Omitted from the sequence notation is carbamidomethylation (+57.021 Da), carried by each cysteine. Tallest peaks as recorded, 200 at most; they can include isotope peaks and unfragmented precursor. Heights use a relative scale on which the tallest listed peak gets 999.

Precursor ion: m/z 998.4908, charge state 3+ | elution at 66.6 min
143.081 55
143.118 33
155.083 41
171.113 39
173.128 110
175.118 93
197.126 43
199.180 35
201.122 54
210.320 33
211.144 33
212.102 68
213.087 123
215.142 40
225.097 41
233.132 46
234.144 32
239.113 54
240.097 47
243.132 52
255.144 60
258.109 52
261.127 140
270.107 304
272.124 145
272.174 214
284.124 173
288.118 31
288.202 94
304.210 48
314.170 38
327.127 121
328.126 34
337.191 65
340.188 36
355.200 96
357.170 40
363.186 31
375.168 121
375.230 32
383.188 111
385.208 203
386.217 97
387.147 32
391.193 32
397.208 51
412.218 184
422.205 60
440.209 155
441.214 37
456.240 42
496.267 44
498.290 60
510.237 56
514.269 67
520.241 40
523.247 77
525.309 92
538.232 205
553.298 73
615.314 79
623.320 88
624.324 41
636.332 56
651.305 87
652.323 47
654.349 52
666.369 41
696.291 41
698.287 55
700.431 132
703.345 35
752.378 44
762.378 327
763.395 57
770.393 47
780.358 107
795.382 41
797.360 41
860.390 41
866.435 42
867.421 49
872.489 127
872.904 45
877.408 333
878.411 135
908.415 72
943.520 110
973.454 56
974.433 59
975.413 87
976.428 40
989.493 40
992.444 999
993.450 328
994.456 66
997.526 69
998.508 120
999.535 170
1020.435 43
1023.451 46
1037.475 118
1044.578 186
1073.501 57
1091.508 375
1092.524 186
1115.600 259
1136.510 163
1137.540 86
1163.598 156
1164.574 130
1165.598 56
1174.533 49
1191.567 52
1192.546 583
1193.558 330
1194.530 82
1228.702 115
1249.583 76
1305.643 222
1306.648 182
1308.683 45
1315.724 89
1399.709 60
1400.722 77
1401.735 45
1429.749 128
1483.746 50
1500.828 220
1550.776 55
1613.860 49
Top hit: M[Oxidation]LNYIEQEVIGPDGLITVN[Deamidated]DFTQNPR (firm)
PTMs: oxidation on M1 and deamidation on N19; Error: +0.6 ppm; Matched intensity: 55%; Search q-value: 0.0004; Observed mass: 2992.451 Da
Assigned peaks:
y1: 175.118
y2: 272.174
y3: 386.217
y4: 514.269
y5: 615.314
y6: 762.378
y7: 877.408
y8: 992.444
y9: 1091.508
y10: 1192.546
y11: 1305.643
b2: 261.127
b3: 375.168
b4: 538.232
b5: 651.305
b6: 780.358
b7: 908.415
b8: 1037.475
b9: 1136.510
y2-NH3: 255.144
y7-NH3: 860.390
y8-H2O: 974.433
y8-NH3: 975.413
y9-H2O: 1073.501
y10-H2O: 1174.533
y12-H2O: 1400.722
b2-CH4SO: 197.126
b8-CH4SO: 973.454
b8-NH3: 1020.435
a2: 233.132
a4: 510.237
a5: 623.320
internal IG-CO: 143.118
internal IG: 171.113
internal TV-CO: 173.128
internal TV: 201.122
internal NP: 212.102
internal PD: 213.087
internal EQ-H2O: 240.097
internal IE: 243.132
internal EQ: 258.109
internal GPD: 270.107
internal GPDG: 327.127
internal EQE: 387.147
internal LNY: 391.193
internal NYIE: 520.241
a5 iso1: 624.324
y7 iso1: 878.411
y8 iso1: 993.450
y8 iso2: 994.456
y10 iso1: 1193.558
y11 iso1: 1306.648
y12-H2O iso1: 1401.735

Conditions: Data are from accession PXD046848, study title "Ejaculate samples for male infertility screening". In terms of species, the sample is from Homo sapiens. The sample: material: spermatozoa; clinical group: healthy normozoospermic fertile. Digestion enzyme: trypsin. Which instrument? Q Exactive HF.